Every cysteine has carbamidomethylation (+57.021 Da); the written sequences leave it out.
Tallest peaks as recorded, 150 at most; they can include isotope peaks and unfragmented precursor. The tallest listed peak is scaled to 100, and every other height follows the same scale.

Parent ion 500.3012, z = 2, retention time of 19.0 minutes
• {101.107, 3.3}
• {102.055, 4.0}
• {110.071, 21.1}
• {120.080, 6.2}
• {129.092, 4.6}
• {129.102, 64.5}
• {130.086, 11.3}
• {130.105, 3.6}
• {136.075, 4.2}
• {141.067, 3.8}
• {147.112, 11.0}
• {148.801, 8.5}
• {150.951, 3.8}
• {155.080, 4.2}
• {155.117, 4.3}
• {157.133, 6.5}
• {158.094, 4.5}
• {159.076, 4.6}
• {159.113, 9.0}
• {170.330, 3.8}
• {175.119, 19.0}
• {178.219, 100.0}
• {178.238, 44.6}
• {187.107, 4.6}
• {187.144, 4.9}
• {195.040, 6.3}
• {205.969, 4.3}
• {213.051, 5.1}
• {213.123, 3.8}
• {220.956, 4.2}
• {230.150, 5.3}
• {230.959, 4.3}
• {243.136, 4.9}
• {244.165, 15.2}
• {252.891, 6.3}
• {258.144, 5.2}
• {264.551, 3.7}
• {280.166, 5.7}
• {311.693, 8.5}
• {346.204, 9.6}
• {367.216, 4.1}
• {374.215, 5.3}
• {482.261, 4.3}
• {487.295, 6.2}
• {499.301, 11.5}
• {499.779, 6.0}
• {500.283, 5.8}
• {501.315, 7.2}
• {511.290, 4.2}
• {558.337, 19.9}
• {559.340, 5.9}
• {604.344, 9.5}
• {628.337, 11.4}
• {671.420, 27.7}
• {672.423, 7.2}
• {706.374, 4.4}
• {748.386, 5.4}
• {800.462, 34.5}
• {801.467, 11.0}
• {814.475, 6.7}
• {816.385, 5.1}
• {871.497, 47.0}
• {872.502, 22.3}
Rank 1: KAELAIQAR
Chance of being right: 99%
PTMs: none
Formula: C43H78N14O13
Intensity explained: 31%
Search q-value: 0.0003
Peak assignments: a1 = 101.107; Imm-E = 102.055; y1-NH3 = 158.094; y1 = 175.119; b4-NH3^2+ = 213.123; y3 = 374.215; y4 = 487.295; y5 = 558.337; y5 iso1 = 559.340; y6 = 671.420; y6 iso1 = 672.423; y7 = 800.462; y7 iso1 = 801.467; y8 = 871.497; y8 iso1 = 872.502

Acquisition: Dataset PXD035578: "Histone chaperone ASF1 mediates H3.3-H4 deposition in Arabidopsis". This sample is of Arabidopsis thaliana origin. Recorded for this sample: strain: Col-0; method: IP-MS, 140 min gradient, Orbitrap. The sample was digested using trypsin. Method used for fragmentation: HCD.